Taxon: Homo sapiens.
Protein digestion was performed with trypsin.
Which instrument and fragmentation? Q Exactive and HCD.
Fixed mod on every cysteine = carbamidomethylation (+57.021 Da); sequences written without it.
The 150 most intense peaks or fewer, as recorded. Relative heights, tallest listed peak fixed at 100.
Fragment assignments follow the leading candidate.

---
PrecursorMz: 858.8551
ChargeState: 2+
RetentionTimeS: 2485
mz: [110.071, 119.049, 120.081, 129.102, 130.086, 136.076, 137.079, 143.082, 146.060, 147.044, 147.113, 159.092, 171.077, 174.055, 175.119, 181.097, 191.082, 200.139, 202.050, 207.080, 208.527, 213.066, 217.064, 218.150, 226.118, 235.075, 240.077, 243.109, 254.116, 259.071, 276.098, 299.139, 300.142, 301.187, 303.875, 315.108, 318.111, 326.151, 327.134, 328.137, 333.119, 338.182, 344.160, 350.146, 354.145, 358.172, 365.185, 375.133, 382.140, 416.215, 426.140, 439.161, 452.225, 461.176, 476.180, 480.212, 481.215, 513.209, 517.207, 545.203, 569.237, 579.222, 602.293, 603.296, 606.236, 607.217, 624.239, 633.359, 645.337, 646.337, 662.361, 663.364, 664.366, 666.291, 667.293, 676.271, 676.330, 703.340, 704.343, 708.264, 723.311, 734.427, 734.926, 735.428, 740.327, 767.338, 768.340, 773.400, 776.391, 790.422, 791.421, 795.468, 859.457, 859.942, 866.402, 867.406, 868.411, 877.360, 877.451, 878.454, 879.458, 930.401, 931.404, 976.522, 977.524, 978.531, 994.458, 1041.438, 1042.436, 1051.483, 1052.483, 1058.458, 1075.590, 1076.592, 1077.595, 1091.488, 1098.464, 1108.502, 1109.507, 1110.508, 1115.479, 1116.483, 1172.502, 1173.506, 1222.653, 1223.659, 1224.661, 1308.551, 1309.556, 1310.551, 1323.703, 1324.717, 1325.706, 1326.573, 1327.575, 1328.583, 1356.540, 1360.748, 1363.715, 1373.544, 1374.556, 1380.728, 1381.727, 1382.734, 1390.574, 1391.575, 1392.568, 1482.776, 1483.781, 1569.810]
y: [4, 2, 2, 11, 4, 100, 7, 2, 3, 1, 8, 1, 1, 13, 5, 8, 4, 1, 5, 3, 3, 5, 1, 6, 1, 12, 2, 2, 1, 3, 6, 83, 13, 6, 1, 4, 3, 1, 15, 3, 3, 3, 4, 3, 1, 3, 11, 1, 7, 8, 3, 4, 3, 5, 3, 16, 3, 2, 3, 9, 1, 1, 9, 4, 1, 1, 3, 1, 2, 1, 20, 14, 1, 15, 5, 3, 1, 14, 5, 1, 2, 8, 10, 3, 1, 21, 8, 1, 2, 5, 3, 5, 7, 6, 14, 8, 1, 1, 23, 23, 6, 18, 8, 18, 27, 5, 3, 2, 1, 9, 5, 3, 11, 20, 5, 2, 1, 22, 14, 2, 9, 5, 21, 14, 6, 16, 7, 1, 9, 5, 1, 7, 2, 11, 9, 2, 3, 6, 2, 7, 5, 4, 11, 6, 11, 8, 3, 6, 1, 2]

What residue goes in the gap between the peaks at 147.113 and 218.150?
The two peaks differ by 71.037; this matches alanine (A), residue mass 71.037.

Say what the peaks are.
147.113 y1+ +K | 218.150 y2+ +A | 365.185 y3+ +M(+15.99) | 480.212 y4+ +D | 666.291 y5+ +W | 767.338 y6+ +T | 930.401 y7+ +Y | 1058.458 y8+ +Q | 1115.479 y9+ +G | 1172.502 y10+ +G | 1390.574 y11+ +W(+31.99) | 327.134 b2+ +YY | 545.203 b3+ +W(+31.99) | 129.102 y1-H2O+ | 130.086 y1-NH3+ | 200.139 y2-H2O+ | 301.187 y3-CH4SO+ | 416.215 y4-CH4SO+ | 602.293 y5-CH4SO+ | 703.340 y6-CH4SO+ | 866.402 y7-CH4SO+ | 994.458 y8-CH4SO+ | 1041.438 y8-NH3+ | 1051.483 y9-CH4SO+ | 1098.464 y9-NH3+ | 1108.502 y10-CH4SO+ | 1326.573 y11-CH4SO+ | 1373.544 y11-NH3+ | 299.139 a2+ | 517.207 a3+ | 243.109 int. GGQ | 276.098 int. W(+31.99)G | 333.119 int. W(+31.99)GG | 354.145 int. YW(+31.99)-CO | 382.140 int. YW(+31.99) | 439.161 int. YW(+31.99)G | 461.176 int. W(+31.99)GGQ | 136.076 Imm-Y | 159.092 Imm-W | 137.079 Imm-Y M+1 | 300.142 a2+ M+1 | 328.137 b2+ M+1 | 481.215 y4+ M+1 | 603.296 y5-CH4SO+ M+1 | 667.293 y5+ M+1 | 704.343 y6-CH4SO+ M+1 | 768.340 y6+ M+1 | 867.406 y7-CH4SO+ M+1 | 868.411 y7-CH4SO+ M+2 | 931.404 y7+ M+1 | 1042.436 y8-NH3+ M+1 | 1052.483 y9-CH4SO+ M+1 | 1109.507 y10-CH4SO+ M+1 | 1110.508 y10-CH4SO+ M+2 | 1116.483 y9+ M+1 | 1173.506 y10+ M+1 | 1327.575 y11-CH4SO+ M+1 | 1328.583 y11-CH4SO+ M+2 | 1374.556 y11-NH3+ M+1 | 1391.575 y11+ M+1 | 1392.568 y11+ M+2

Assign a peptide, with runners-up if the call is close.
YYW(+31.99)GGQYTWDM(+15.99)AK, 90%

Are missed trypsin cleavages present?
None were missed.

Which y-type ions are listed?
y1, y2, y3, y4, y5, y6, y7, y8, y9, y10 and y11.

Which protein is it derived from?
Fibrinogen beta chain (FGB, P02675), residues 446 to 458.